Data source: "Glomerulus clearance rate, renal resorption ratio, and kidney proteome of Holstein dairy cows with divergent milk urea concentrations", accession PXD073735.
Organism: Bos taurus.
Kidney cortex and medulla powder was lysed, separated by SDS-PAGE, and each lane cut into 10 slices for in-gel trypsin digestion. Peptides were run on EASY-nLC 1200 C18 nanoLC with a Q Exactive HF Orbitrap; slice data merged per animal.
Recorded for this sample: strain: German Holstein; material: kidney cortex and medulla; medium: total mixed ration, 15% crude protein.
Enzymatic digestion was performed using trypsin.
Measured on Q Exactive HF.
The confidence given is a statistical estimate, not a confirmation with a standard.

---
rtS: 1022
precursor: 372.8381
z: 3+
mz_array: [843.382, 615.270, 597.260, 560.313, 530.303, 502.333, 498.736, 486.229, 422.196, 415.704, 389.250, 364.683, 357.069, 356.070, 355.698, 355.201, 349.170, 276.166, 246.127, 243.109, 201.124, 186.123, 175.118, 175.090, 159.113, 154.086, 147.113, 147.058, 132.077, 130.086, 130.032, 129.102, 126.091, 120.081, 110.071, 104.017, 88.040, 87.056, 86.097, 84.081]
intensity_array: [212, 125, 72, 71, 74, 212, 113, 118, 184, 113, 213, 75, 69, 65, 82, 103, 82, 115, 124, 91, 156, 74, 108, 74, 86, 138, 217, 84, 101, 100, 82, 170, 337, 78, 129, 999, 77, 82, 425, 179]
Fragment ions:
- y1, 147.113
- y3, 349.170
- y3(2+), 175.090
- y4, 486.229
- y5, 615.270
- y6(2+), 364.683
- y7, 843.382
- y7(2+), 422.196
- y1-H2O, 129.102
- y1-NH3, 130.086
- y5-H2O, 597.260
- a1, 147.058
- a2, 246.127
- immonium K-NH3, 84.081
- immonium L/I, 86.097
- immonium D, 88.040
- immonium H, 110.071
Call: C[Propionamide]VDLEHSDK
Confidence: 99%
Monoisotopic mass: 1115.4917 Da; Precursor error: +0.7 ppm; Share of listed intensity explained: 41%; Cleavages seen: 6 of 8; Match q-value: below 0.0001; Measured neutral mass: 1115.492 Da; Order not fixed by the main ion series: C1-V2, S7-D8